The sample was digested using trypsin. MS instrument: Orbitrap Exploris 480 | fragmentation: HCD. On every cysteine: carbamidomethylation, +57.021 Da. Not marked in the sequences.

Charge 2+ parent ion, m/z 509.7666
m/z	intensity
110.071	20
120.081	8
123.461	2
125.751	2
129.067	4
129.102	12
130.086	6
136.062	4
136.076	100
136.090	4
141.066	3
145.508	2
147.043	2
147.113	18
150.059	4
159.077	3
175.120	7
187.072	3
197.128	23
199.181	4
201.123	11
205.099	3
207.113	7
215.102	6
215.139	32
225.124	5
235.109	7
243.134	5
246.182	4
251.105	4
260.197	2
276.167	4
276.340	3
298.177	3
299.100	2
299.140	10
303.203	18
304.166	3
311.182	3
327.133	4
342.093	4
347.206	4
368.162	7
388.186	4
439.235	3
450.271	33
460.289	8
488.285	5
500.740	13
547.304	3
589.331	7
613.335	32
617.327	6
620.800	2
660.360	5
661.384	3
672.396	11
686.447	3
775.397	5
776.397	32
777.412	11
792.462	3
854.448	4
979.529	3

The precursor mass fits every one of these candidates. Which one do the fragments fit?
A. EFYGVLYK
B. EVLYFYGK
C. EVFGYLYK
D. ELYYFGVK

The answer is ELYYFGVK, option D. b and y ions matched to peaks: 1 for A, 1 for B, 1 for C and 7 for D.

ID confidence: 0.99
Matched peaks: imm(F) = 120.081, y1-H2O = 129.102, y1-NH3 = 130.086, imm(Y) = 136.076, y1 = 147.113, internal FG = 205.099, a2 = 215.139, b2-H2O = 225.124, b2 = 243.134, y2 = 246.182, internal YY-CO = 299.140, y3 = 303.203, internal FGV = 304.166, internal YY = 327.133, internal YFG = 368.162, b3-H2O = 388.186, y4 = 450.271, y5 = 613.335, y6 = 776.397